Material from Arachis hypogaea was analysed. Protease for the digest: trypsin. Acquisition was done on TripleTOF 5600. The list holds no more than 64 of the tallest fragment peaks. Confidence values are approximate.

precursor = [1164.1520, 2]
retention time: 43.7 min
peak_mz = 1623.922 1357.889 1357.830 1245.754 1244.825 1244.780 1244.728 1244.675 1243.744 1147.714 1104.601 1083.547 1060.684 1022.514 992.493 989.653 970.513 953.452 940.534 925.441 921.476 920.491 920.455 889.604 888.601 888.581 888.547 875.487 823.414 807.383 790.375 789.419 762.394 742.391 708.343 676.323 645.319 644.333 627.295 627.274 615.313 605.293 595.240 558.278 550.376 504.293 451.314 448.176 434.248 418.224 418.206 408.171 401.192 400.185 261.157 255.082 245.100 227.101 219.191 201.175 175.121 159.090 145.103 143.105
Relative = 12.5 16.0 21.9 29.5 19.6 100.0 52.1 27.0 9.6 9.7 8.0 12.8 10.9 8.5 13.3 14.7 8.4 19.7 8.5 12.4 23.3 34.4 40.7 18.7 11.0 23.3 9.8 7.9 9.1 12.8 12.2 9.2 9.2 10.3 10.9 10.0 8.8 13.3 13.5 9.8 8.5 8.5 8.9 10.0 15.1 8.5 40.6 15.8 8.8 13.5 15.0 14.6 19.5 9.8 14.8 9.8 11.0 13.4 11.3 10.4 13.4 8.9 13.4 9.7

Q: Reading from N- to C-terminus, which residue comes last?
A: K = lysine.

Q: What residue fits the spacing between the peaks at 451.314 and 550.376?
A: A difference of 99.062 is observed; it matches valine (V), residue mass 99.068.

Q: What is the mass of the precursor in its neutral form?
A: 2326.289 Da; that is (m/z − 1.00728) times 2.

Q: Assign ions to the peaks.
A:
261.157 b2
451.314 y1
550.376 y2
708.343 b6
790.375 b7-NH3
888.581 y6
953.452 b8-NH3
1060.684 y8
1083.547 b9
1147.714 y9
1244.728 y10
1357.830 y11

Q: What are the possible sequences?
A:
1. IFFANDVYLPSATPGALVK[iTRAQ8plex] (prob. 99%)

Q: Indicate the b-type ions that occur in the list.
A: b2, b6 and b9.

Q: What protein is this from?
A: Lipoxygenase (Ahy_A09g045487, A0A445BMH5), residues 172 to 190 (shared; other genes: 3).